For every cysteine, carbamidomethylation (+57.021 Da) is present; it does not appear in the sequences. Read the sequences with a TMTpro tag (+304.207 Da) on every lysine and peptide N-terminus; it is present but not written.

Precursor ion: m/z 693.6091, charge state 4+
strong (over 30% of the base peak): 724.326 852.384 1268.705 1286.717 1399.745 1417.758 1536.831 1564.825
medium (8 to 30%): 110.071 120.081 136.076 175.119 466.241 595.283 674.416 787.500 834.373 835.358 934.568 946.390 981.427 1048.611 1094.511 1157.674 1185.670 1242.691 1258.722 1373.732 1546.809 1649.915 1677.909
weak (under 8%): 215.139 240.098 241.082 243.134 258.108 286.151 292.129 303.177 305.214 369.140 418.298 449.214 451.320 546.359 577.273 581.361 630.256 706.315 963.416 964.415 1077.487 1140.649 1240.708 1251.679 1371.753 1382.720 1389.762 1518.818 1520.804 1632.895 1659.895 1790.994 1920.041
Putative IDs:
  LQQLFNHTMFILEQEEYQR (0.99)
Modified residues: only the fixed ones
Molecular formula: C119[13C]7H192N30[15N]2O36S
Backbone bonds with an ion: 18 of 18
Residues whose order the peaks leave open: none
Annotation:
1564.825 b10
1417.758 b9
1286.717 b8
1399.745 b9-H2O
1268.705 b8-H2O
1536.831 a10
724.326 y5
852.384 y6
1677.909 b11
981.427 y7
595.283 y4
1185.670 b7
1048.611 b6
120.081 imm F
835.358 y6-NH3
466.241 y3
1546.809 b10-H2O
787.500 b4
1157.674 a7
175.119 y1
1649.915 a11
110.071 imm H
1094.511 y8
934.568 b5
1258.722 a8
674.416 b3
834.373 y6-H2O
136.076 imm Y
1389.762 a9
303.177 y2
418.298 b1
240.098 int(EQ-H2O)
546.359 b2
286.151 y2-NH3
706.315 y5-H2O
1790.994 b12
963.416 y7-H2O
1659.895 b11-H2O
258.108 int(EQ)
215.139 int(LE-CO)
577.273 y4-H2O
243.134 int(LE)
449.214 y3-NH3
1077.487 y8-NH3
1920.041 b13
305.214 cleaved tag
292.129 int(YQ)

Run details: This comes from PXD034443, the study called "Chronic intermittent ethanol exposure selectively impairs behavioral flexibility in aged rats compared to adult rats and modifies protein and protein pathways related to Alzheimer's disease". In terms of species, the sample is from Rattus norvegicus. Sample conditions: material: hippocampus; time: aged (70 weeks old at start); tmt mix: ethanol gavage and water gavage rats; fraction: 14. Protein digestion was performed with trypsin. Instrument for these spectra: Q Exactive HF.